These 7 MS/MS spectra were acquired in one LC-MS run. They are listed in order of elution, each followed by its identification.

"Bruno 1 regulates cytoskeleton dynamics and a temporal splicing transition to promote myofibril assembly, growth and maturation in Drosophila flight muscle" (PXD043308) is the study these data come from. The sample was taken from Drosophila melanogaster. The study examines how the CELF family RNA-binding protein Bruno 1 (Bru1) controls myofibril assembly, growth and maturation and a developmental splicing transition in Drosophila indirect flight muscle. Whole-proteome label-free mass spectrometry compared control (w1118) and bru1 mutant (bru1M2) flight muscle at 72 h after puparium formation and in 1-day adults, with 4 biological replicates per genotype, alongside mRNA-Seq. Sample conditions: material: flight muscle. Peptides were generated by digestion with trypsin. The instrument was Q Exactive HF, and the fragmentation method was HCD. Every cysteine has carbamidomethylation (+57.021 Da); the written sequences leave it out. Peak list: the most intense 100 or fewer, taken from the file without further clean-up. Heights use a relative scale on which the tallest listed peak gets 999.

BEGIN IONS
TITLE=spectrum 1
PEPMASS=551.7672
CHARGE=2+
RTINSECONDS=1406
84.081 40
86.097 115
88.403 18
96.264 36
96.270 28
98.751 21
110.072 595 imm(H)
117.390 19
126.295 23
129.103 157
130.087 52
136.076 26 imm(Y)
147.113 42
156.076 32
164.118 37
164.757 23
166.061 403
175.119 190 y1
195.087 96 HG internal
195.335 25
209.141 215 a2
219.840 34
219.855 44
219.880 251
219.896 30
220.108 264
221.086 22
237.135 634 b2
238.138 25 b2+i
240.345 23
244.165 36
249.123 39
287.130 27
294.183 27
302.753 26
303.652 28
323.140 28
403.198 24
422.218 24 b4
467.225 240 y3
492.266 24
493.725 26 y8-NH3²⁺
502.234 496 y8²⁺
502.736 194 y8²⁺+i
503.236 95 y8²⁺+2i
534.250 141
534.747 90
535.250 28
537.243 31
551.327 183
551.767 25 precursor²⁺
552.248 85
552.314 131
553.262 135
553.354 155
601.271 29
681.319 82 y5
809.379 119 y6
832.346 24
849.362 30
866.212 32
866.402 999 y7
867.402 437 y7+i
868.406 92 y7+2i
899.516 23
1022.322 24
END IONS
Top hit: VHGQVDYER, probability 99%
Protein: Muscle-specific protein 300 kDa (Msp300, M9MRD1)
Protein positions: 10794-10802

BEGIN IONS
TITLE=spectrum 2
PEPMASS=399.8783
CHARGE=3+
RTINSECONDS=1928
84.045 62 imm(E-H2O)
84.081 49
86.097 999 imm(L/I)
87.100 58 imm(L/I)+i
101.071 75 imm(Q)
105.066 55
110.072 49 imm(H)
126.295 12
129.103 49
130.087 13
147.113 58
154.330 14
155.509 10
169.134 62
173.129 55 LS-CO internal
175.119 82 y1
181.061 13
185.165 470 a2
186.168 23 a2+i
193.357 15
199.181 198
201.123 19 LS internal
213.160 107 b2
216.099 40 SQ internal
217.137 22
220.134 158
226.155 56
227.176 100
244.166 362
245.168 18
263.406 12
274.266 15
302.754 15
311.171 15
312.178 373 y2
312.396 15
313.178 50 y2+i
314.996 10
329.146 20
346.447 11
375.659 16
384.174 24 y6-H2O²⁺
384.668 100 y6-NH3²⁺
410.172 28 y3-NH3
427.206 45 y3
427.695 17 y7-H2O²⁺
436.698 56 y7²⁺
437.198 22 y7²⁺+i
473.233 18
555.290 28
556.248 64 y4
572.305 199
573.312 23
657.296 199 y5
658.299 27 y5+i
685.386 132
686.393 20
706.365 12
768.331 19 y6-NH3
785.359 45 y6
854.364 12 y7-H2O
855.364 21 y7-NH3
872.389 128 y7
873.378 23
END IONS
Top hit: LVLSQTEDHR, probability 99%
Protein: V-type proton ATPase subunit a (Vha100-2, Q9VE75)
Protein positions: 270-279

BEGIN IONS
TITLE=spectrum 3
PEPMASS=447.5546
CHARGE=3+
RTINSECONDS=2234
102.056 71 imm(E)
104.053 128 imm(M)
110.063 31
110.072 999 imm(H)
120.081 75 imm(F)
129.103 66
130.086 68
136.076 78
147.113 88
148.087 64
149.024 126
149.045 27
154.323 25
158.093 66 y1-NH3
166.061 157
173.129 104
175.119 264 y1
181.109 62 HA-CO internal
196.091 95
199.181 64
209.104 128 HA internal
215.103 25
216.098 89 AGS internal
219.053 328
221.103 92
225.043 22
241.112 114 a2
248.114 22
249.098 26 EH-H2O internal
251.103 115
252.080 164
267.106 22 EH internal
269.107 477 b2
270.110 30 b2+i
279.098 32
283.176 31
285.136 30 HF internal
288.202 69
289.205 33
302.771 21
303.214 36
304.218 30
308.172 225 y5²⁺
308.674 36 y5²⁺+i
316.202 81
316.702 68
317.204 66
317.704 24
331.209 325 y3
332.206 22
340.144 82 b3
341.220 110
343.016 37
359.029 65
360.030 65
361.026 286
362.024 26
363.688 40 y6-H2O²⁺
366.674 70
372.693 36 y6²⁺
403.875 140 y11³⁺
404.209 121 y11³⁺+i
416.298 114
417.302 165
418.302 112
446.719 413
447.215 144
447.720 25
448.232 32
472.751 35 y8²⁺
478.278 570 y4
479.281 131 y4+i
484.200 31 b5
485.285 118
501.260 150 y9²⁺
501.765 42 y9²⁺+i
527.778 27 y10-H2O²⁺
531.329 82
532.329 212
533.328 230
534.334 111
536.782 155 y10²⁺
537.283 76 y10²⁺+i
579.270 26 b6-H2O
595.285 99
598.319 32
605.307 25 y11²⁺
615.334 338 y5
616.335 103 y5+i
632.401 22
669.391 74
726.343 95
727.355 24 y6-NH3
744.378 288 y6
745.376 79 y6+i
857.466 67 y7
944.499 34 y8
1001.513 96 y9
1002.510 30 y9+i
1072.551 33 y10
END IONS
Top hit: MHAGSIEHFGVR, probability 99%
Protein: Ryanodine receptor (RyR, Q24498)
Protein positions: 1138-1149

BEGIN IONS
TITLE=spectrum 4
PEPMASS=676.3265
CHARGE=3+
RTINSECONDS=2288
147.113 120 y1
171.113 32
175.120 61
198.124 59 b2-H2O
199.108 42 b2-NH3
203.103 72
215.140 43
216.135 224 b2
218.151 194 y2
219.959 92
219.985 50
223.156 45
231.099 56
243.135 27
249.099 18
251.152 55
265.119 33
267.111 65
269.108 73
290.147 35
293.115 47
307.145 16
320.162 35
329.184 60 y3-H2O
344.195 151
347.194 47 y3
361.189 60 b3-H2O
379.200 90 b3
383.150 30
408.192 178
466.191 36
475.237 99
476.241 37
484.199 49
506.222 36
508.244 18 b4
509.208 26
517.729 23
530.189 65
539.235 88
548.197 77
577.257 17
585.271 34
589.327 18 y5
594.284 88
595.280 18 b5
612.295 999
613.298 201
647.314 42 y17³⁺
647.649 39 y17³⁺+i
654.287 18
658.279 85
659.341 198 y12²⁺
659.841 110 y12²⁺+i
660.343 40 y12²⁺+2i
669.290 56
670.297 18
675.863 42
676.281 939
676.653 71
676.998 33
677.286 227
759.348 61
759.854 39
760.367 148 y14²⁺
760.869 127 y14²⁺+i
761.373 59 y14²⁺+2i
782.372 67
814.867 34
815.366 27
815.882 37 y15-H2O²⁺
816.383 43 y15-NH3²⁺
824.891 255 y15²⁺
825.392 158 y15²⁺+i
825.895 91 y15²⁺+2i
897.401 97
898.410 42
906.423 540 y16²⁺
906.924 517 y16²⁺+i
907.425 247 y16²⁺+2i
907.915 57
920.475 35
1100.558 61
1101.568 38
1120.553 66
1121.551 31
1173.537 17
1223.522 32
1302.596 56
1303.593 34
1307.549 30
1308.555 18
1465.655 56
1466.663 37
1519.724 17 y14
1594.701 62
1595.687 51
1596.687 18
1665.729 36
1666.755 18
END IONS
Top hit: SKYESDGVARSEELEEAK, probability 99%
Probable second peptide in the scan: NQHEPISADHDLYSEDR (3+), giving 175.120: y1, 290.147: y2, 506.222: y4, 669.290: y5, 782.372: y6, 897.401: y7, 1307.549: y11

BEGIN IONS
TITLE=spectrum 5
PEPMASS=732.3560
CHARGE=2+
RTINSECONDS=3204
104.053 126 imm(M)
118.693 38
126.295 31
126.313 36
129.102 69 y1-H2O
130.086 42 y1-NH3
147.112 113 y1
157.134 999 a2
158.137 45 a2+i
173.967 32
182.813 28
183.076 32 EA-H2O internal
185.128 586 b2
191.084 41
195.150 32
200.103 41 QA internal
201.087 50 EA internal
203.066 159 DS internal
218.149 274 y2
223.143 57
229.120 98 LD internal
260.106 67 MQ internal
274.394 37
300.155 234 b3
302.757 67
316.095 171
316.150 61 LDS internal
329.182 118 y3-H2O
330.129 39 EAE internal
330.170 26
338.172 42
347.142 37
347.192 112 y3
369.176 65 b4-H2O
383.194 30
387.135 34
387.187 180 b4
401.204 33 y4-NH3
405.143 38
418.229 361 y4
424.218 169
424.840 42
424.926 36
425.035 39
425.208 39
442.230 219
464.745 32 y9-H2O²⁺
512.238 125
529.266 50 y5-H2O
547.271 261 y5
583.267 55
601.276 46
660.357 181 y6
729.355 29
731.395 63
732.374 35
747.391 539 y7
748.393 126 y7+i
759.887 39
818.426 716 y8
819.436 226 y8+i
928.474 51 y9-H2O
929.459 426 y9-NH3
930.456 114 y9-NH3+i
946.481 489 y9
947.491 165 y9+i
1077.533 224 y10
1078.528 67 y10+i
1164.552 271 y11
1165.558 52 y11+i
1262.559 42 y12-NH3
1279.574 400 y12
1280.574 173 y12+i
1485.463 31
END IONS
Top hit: ALDSMQASLEAEAK, probability 99%

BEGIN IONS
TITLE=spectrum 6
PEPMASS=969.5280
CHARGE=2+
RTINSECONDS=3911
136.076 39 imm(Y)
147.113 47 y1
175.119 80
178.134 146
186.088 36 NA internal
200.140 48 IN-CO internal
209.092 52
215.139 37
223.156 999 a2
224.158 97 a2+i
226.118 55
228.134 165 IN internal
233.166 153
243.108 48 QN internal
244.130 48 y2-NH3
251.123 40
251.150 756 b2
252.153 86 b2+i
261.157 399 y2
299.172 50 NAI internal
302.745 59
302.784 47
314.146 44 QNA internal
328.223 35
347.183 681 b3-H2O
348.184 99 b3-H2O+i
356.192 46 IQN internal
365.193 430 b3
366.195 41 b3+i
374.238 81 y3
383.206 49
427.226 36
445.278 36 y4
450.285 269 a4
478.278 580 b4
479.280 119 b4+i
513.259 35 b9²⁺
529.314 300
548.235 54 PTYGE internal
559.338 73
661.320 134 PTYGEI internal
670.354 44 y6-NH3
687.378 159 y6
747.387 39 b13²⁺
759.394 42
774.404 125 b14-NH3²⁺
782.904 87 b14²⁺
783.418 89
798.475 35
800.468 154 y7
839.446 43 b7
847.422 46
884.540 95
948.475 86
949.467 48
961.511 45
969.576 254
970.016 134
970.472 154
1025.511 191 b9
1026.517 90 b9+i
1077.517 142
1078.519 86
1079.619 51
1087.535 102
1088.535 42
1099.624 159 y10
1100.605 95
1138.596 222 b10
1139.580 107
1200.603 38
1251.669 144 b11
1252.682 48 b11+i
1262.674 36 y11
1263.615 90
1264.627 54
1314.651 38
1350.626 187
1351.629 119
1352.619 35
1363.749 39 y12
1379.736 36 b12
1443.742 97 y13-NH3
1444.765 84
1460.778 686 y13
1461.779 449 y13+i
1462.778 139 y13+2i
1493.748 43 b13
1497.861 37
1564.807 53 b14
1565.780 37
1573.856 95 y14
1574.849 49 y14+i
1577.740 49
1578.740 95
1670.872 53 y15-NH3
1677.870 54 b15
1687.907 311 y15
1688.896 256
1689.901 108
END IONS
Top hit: HINLPTYGEIIQNAINK, probability 99%
Protein: Isocitric dehydrogenase subunit beta (Idh3b, Q9VD58)
Protein positions: 324-340

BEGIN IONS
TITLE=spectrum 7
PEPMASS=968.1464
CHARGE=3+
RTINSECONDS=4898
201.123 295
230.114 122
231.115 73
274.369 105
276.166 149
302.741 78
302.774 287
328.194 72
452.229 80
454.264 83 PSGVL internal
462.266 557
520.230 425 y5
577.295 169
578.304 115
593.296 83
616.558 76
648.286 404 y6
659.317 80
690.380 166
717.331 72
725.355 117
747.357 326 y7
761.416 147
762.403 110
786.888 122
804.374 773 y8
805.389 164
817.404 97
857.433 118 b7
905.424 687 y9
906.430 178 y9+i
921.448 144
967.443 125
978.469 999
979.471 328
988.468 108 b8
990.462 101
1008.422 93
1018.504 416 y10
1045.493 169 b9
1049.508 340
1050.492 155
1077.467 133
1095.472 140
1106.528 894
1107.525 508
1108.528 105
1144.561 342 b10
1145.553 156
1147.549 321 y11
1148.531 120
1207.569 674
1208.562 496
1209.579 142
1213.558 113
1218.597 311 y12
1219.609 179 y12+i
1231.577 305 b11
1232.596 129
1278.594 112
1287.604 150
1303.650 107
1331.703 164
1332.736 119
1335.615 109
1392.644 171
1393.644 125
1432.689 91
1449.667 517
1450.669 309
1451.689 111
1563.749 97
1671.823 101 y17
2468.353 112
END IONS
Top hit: VHGWTYLMGVSPSGVLAELTGVQGGCAR, probability 90%